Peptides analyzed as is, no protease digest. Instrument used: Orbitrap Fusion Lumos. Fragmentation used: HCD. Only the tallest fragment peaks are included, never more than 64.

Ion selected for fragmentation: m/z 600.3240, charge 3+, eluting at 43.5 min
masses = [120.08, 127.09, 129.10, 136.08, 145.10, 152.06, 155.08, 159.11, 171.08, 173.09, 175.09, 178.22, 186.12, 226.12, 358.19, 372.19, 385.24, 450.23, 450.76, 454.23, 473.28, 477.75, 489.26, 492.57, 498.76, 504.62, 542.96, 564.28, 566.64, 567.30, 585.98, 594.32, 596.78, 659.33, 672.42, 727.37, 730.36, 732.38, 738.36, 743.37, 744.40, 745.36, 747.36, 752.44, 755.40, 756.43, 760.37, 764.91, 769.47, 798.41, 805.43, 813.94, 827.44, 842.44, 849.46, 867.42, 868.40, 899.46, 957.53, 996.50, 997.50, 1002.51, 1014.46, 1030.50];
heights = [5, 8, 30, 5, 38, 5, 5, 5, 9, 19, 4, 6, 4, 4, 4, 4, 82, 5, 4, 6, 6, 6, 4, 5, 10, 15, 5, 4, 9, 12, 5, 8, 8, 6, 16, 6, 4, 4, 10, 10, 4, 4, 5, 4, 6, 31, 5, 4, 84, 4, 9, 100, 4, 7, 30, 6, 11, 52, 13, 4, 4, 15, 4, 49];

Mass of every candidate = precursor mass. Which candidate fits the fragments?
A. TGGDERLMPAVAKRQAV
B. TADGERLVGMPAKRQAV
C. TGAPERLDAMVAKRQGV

B, peptide TADGERLVGMPAKRQAV. The counts of b and y ions that match are 4 for A, 17 for B and 2 for C.

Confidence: 0.99
What each peak is: a2 145.10; b2-H2O 155.08; b2 173.09; b7 2+ 372.19; y7 2+ 385.24; b9 2+ 450.23; y8 2+ 450.76; y4 473.28; y14 3+ 504.62; y15 3+ 542.96; b11 2+ 564.28; y16 3+ 566.64; prec-H2O 3+ 594.32; y6 672.42; b7 743.37; y7-NH3 752.44; y14 2+ 756.43; y7 769.47; y15-NH3 2+ 805.43; y15 2+ 813.94; b8 842.44; y16 2+ 849.46; b9 899.46; y9 957.53; a10 1002.51; b10 1030.50